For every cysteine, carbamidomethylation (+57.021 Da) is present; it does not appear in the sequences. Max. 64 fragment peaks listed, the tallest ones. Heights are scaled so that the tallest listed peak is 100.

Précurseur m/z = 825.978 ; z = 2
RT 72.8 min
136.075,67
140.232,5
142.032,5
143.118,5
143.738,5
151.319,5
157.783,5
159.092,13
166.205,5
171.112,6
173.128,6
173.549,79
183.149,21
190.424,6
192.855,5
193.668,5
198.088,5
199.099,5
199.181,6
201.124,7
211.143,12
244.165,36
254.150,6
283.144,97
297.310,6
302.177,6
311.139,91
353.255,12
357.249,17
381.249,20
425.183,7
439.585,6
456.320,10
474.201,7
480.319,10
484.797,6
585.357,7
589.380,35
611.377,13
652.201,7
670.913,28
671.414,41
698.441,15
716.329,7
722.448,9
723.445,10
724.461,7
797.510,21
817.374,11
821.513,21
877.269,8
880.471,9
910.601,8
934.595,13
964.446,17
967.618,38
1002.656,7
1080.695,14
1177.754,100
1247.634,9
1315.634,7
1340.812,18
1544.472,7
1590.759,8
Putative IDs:
- FYYPLGIVLEVLPK	99%
Mods: none; Chemical formula: C84H127N15O19; Matched intensity: 65%; Bonds covered: 11 of 13; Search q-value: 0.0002; Observed mass: 1649.941 Da
What each peak is: 136.075 (imm Y), 143.118 (LG-CO internal), 171.112 (LG internal), 183.149 (PL-CO internal), 211.143 (PL internal), 244.165 (y2), 283.144 (a2), 311.139 (b2), 357.249 (y3), 381.249 (PLGI internal), 456.320 (y4), 474.201 (b3), 480.319 (PLGIV internal), 585.357 (y5), 589.380 (y11 2+), 670.913 (y12 2+), 671.414 (y12 2+ isotope), 698.441 (y6), 797.510 (y7), 910.601 (y8), 967.618 (y9), 1080.695 (y10), 1177.754 (y11), 1340.812 (y12)

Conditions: The sample was prepared from Mus musculus. Sample details: material: macrophage protein extract; treatment: LPS stimulation overnight; dose: 500 ng/ml LPS; extract: immunoprecipitation with biotinylated monoclonal antibody. enzyme=trypsin. Run on Orbitrap Fusion Lumos, fragmented with HCD.